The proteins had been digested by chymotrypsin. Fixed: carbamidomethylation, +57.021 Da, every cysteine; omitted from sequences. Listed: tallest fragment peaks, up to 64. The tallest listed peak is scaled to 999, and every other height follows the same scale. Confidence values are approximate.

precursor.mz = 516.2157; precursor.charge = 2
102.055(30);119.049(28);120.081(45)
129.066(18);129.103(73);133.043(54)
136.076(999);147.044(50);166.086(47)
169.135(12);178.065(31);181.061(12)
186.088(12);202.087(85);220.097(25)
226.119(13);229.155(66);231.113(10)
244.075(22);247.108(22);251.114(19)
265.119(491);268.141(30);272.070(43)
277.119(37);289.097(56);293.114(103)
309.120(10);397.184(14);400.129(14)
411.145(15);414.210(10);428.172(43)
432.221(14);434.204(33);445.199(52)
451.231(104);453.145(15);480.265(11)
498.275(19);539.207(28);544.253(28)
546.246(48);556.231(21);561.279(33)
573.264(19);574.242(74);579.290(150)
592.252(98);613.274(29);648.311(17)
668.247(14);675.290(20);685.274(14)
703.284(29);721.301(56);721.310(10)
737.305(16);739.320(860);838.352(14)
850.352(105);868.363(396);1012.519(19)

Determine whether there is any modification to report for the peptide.
No modifications to list.

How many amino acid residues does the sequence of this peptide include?
Its length is 7 residues.

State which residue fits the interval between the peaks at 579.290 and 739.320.
Delta = 160.030; match: cysteine (C) with carbamidomethylation (residue mass 160.031).

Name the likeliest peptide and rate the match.
YECQREF, 99%

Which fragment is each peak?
{"136.08": "immonium Y", "739.32": "y5", "265.12": "a2", "868.36": "y6", "579.29": "y4", "850.35": "y6-H2O", "451.23": "y3", "293.11": "b2", "574.24": "int. ECQR", "289.10": "int. CQ", "133.04": "immonium C(cam)", "445.20": "int. CQR", "166.09": "y1", "120.08": "immonium F", "277.12": "y2-H2O", "561.28": "y4-H2O", "434.20": "y3-NH3", "102.06": "immonium E", "737.31": "b5", "453.15": "b3", "721.31": "y5-H2O", "414.21": "int. QRE"}

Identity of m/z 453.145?
Ion b3 is the peak at m/z 453.145: the first 3 residues (YEC), charge 1+.

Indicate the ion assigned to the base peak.
The peak at m/z 136.076 is the ion immonium Y, which here means the immonium ion of tyrosine.